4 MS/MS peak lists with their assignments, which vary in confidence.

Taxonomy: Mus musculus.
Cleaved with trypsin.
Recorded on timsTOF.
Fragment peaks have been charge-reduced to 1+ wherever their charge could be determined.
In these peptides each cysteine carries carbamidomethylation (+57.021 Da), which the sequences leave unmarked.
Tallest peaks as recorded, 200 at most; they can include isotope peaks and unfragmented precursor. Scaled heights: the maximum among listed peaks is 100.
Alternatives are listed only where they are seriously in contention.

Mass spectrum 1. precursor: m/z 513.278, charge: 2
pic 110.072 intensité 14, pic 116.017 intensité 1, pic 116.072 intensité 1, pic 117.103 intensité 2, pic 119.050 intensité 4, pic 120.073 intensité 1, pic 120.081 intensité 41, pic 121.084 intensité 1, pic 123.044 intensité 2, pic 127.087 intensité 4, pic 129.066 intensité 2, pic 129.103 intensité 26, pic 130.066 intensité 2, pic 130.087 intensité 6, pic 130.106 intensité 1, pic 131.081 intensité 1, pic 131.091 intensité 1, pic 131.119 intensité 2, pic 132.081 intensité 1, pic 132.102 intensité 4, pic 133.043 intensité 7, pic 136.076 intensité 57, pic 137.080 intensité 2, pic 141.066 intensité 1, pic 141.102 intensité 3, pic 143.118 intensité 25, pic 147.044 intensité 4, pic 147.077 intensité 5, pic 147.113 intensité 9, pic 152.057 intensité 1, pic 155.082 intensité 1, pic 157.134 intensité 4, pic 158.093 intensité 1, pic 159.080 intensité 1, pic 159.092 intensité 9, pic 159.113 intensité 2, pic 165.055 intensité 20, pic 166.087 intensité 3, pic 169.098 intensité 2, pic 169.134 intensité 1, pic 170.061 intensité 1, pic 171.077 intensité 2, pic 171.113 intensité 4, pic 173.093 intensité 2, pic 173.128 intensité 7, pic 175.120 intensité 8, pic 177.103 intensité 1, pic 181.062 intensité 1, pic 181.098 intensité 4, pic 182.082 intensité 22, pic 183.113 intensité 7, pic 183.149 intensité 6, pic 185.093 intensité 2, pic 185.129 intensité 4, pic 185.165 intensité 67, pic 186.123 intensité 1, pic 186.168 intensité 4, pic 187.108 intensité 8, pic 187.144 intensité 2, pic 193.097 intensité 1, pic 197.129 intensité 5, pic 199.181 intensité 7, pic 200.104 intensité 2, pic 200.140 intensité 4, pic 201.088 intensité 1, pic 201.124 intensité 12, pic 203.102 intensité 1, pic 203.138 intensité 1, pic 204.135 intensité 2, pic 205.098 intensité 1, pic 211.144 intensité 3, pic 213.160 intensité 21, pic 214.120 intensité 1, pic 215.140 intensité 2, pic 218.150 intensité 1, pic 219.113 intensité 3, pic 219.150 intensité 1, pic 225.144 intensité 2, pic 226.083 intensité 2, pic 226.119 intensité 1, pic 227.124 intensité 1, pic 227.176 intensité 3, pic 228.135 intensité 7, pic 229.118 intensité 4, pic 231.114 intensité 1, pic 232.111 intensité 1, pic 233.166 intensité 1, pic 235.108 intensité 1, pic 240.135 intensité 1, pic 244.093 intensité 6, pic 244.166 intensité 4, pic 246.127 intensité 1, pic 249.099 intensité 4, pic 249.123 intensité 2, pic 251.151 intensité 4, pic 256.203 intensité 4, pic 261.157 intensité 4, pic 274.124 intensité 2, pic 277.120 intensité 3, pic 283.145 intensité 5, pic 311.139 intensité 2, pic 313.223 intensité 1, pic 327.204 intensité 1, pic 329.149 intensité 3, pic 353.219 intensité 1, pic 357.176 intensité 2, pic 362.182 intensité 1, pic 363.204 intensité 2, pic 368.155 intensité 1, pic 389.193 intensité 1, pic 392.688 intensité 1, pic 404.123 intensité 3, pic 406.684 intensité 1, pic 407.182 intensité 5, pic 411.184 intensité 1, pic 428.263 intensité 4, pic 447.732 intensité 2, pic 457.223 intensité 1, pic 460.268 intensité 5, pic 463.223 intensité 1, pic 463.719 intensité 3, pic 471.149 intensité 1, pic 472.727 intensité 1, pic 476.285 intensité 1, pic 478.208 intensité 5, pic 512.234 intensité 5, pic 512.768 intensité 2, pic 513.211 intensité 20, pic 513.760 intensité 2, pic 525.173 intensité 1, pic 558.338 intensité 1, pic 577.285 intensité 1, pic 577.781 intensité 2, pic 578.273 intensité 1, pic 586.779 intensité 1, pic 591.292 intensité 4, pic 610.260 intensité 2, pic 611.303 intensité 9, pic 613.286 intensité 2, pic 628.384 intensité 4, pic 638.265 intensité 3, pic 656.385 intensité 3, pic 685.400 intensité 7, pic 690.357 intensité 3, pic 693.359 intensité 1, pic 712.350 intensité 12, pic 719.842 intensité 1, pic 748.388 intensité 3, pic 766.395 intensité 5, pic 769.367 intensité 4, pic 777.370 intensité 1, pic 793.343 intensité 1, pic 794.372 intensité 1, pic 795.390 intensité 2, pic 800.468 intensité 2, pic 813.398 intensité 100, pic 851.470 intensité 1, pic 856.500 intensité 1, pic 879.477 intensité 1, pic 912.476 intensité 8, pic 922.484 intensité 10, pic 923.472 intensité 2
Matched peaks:
129.066 → y2-H2O
147.077 → y2
185.165 → a2
186.168 → a2 M+1
213.160 → b2
411.184 → y4
611.303 → y6
712.350 → y7
748.388 → b7-H2O
766.395 → b7
795.390 → y8-H2O
813.398 → y8
879.477 → b8
912.476 → y9
Ranking:
1. LVTTVTEIAG, carrying a sodium ion in place of a proton (+21.982 Da) at an undetermined site (very likely, 90%)

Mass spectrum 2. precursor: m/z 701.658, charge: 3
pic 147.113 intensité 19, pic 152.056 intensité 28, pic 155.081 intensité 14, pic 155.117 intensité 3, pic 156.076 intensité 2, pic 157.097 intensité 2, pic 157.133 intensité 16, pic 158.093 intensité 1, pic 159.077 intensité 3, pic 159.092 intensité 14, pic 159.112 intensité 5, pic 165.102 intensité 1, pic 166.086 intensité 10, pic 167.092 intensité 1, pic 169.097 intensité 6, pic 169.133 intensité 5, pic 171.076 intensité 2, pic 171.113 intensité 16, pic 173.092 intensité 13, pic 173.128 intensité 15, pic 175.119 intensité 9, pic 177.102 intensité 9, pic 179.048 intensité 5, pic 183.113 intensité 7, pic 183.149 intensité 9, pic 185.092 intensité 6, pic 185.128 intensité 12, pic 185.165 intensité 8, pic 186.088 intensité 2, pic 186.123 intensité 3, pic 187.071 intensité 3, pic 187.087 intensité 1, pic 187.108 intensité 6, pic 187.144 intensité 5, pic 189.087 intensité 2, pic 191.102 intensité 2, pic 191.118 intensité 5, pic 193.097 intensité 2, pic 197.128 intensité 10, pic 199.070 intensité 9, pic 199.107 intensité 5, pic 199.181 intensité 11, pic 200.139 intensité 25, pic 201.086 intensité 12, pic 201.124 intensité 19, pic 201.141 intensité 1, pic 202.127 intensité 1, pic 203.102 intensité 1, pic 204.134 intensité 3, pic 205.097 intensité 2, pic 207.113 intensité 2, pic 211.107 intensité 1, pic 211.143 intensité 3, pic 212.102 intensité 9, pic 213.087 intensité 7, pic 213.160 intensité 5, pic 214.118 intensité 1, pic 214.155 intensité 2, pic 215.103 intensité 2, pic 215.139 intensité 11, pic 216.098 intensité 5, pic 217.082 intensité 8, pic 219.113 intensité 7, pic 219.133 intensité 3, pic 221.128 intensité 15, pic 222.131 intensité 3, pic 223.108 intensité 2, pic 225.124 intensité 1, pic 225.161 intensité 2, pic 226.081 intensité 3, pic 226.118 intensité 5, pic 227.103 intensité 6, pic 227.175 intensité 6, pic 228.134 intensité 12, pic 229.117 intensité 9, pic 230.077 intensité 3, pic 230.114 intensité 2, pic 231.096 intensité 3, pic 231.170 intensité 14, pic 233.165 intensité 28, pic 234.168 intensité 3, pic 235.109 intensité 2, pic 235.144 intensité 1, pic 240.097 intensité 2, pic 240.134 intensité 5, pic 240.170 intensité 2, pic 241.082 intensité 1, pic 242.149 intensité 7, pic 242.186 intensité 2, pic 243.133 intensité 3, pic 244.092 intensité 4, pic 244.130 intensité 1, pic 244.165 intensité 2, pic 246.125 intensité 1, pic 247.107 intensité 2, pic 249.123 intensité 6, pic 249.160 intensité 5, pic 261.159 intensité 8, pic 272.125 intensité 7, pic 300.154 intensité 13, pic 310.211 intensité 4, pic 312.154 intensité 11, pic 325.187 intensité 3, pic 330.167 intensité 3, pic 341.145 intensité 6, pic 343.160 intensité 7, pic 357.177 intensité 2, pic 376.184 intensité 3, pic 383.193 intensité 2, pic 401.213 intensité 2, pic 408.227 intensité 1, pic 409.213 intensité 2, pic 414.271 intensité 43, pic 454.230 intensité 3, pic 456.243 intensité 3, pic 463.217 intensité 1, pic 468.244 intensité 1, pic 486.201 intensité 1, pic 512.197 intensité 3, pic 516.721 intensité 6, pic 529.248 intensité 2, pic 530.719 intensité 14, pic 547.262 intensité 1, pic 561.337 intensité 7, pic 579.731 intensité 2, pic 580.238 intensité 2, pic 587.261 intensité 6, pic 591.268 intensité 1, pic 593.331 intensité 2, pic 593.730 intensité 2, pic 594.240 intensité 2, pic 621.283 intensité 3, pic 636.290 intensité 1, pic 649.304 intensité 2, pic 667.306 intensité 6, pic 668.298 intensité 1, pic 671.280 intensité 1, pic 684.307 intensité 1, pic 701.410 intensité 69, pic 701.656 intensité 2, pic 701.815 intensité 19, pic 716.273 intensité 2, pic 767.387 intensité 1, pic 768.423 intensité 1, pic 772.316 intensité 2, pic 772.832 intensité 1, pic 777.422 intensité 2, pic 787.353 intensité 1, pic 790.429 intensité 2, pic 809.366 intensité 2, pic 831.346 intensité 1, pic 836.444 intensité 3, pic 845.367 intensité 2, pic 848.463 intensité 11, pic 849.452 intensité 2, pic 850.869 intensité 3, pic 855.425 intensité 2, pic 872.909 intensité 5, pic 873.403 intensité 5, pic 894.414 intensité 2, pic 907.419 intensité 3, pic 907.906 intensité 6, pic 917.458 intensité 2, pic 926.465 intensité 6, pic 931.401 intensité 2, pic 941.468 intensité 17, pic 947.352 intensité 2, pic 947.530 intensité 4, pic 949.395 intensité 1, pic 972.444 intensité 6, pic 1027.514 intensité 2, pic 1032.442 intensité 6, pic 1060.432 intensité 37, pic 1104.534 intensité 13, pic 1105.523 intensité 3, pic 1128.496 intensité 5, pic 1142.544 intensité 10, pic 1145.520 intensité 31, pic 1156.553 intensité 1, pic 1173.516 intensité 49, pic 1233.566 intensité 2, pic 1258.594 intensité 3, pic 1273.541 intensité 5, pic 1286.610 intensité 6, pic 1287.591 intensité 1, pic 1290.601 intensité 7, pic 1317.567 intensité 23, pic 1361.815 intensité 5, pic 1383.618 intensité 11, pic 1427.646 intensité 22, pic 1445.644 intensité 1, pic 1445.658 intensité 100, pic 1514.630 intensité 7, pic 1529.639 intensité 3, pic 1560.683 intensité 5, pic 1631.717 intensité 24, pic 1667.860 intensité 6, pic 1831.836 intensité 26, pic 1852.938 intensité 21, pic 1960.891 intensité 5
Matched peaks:
147.113 → y1
159.112 → y3^2
242.186 → y2-H2O
244.130 → a3
272.125 → b3
300.154 → internal-LAD
312.154 → internal-ESL-H2O
330.167 → internal-ESL
341.145 → b4-H2O
357.177 → internal-ENL
414.271 → y4
454.230 → b5-H2O
561.337 → y5
701.656 → prec^3
872.909 → y15^2
907.419 → y16-H2O^2
907.906 → y16-NH3^2
1427.646 → y12-H2O
1445.658 → y12
1560.683 → y13
1631.717 → y14
1831.836 → y16
1960.891 → y17
Ranking:
1. AAESLADPTEYENLFPGLK with a calcium ion in place of two protons (+37.947 Da); the site is not settled (very likely, 90%)

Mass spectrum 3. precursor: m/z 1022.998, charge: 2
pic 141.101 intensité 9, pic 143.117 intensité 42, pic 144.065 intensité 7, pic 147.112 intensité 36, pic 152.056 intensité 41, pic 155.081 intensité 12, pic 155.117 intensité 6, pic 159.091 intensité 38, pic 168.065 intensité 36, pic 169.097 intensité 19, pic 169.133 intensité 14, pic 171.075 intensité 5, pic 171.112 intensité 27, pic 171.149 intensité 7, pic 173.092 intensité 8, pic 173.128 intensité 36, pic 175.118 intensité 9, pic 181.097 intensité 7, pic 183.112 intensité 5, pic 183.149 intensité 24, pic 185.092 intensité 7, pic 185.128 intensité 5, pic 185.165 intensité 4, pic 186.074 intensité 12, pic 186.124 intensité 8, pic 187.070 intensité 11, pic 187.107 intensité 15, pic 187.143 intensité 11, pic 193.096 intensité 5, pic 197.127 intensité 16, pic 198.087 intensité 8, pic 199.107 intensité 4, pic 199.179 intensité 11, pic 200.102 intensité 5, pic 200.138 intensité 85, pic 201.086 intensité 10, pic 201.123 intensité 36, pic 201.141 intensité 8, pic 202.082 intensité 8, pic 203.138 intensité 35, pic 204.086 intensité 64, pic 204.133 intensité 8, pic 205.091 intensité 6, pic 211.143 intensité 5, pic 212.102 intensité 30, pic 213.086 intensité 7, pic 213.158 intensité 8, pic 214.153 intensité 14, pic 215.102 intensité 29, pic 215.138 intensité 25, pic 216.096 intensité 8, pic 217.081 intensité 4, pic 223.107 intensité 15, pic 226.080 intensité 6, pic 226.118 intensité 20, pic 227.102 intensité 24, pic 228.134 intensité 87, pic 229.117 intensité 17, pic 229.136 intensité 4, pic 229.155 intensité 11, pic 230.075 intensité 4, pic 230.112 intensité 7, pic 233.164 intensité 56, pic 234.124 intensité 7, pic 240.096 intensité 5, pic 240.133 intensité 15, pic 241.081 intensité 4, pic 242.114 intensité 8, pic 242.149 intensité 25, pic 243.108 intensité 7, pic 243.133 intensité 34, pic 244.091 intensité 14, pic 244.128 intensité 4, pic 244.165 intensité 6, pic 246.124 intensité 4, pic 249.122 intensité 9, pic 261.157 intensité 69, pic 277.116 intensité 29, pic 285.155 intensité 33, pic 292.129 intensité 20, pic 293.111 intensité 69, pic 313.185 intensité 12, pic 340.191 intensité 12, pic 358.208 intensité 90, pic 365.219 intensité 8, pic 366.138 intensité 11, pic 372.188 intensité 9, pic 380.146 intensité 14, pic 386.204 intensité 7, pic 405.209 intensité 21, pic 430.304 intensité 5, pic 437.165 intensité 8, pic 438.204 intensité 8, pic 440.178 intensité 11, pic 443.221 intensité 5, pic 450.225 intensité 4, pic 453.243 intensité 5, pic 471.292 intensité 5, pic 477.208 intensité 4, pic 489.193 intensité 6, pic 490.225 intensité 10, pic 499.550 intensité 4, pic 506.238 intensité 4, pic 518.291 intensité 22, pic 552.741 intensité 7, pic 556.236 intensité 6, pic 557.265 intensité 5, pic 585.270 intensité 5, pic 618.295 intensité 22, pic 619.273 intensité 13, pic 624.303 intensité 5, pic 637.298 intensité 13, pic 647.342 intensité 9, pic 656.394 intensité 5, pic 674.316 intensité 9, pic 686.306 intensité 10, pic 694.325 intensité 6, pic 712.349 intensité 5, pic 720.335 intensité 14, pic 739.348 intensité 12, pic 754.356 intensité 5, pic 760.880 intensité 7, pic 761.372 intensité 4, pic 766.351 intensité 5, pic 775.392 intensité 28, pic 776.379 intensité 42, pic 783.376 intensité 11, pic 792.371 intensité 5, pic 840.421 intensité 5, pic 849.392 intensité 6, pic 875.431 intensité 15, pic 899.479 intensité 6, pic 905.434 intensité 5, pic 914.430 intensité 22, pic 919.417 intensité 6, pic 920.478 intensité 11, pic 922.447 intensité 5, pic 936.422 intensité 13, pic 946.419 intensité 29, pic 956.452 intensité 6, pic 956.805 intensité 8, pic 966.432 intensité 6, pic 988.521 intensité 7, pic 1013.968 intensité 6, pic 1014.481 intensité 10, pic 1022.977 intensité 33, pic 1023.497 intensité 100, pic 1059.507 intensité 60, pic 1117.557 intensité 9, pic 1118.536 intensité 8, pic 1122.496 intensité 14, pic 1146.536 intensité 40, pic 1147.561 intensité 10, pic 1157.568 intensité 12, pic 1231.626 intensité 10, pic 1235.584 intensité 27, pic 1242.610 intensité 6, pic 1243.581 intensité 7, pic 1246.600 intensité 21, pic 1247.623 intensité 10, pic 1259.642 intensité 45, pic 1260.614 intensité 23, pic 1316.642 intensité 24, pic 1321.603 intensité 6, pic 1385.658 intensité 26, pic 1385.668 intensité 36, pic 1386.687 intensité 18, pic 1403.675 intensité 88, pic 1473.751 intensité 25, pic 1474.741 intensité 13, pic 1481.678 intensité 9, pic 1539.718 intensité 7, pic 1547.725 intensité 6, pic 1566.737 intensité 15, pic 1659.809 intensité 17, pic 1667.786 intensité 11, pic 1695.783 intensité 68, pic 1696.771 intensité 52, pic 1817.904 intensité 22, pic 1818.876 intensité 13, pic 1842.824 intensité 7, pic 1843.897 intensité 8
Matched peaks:
185.128 → y2-H2O
187.107 → a2
203.138 → y2
215.102 → b2
380.146 → internal-SYE
437.165 → internal-GSYE
440.178 → internal-YEF
624.303 → y5-H2O
720.335 → b6
946.419 → b8
1014.481 → prec-NH3^2
1059.507 → b9
1118.536 → a10
1146.536 → b10
1316.642 → b12
1385.668 → b13-H2O
1403.675 → b13
1566.737 → b14
1667.786 → a15
1695.783 → b15
1696.771 → b15 M+1
Ranking:
1. VDAYDRPELSLGSYEFLA (near certain, 99%)
Chemical formula: C93H137N21O31; Matched intensity: 18%; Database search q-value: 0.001; Cleavage: one end was not made by the enzyme; Order taken from the database: V1-D2, A3-R6, P7-E8, L11-G12, L17-A18

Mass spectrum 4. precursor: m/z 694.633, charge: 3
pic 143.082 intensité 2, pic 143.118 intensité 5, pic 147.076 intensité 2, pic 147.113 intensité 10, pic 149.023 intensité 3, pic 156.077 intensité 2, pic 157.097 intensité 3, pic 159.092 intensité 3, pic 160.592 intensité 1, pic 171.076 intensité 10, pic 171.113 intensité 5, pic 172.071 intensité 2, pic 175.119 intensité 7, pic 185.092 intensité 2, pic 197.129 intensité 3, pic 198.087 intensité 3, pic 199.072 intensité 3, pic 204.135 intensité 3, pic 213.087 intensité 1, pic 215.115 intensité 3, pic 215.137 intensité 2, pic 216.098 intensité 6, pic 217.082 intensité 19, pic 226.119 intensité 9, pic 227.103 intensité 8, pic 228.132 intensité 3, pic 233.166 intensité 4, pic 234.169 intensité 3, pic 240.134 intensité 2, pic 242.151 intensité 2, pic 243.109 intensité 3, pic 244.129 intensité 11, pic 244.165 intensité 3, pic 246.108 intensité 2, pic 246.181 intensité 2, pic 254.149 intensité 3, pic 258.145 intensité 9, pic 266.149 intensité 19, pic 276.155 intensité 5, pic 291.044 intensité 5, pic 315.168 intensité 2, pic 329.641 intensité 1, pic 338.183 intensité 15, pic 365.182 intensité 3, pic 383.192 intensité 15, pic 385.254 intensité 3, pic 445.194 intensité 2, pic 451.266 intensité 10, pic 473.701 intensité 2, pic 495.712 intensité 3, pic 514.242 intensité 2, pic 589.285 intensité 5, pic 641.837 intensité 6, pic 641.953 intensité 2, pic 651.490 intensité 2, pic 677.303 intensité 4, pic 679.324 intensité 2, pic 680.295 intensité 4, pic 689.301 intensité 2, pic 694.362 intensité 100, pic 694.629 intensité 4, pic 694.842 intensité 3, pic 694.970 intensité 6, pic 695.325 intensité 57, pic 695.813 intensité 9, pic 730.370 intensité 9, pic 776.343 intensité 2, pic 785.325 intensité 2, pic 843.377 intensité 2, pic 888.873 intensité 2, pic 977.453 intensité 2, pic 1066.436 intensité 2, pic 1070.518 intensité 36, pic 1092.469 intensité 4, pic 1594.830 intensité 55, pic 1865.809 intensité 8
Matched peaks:
147.113 → y1
199.072 → b2-H2O
217.082 → b2
258.145 → y2-H2O
276.155 → y2
495.712 → b9^2
694.629 → prec^3
785.325 → y13^2
888.873 → y15-H2O^2
1092.469 → y9
1865.809 → y16
Ranking:
1. TDAPQPDVKDEEGKEEEK plus a calcium ion in place of two protons (+37.947 Da), site not determined (toss-up, 40%)